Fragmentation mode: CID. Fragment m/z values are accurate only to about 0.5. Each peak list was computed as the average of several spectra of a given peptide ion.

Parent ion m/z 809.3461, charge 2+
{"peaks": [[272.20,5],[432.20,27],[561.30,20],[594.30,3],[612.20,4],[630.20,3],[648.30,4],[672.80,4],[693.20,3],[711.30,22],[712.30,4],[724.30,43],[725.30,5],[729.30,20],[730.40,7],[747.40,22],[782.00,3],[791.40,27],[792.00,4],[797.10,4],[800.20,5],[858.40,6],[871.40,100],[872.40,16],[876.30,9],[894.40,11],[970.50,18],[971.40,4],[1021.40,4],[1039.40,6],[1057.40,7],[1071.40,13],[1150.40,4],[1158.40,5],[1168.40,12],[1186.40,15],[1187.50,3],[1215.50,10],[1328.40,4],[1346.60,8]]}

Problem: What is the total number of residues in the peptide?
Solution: 14 residues.

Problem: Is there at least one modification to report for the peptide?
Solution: Yes, it is modified: carbamidomethylation on C12.

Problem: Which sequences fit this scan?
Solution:
- SADEGSTVFYEC(+57.02)PR [0.99]

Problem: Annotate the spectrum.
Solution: 272.20 y_2+; 432.20 y_3+; 561.30 y_4+; 724.30 y_5+; 871.40 y_6+; 970.50 y_7+; 1071.40 y_8+; 1215.50 y_10+; 672.80 y_11++; 648.30 b_7+; 747.40 b_8+; 894.40 b_9+; 1057.40 b_10+; 1186.40 b_11+; 1346.60 b_12+; 630.20 b_7-H2O+; 729.30 b_8-H2O+; 876.30 b_9-H2O+; 1039.40 b_10-H2O+; 1168.40 b_11-H2O+; 1328.40 b_12-H2O+; 725.30 y_5+ M+1; 872.40 y_6+ M+1; 971.40 y_7+ M+1; 1187.50 b_11+ M+1

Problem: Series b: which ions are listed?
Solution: b7, b8, b9, b10, b11 and b12.

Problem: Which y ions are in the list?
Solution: y2, y3, y4, y5, y6, y7, y8, y10 and y11.

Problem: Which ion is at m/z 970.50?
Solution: m/z 970.50, ion y_7+, the last 7 residues (VFYECPR), charge 1+.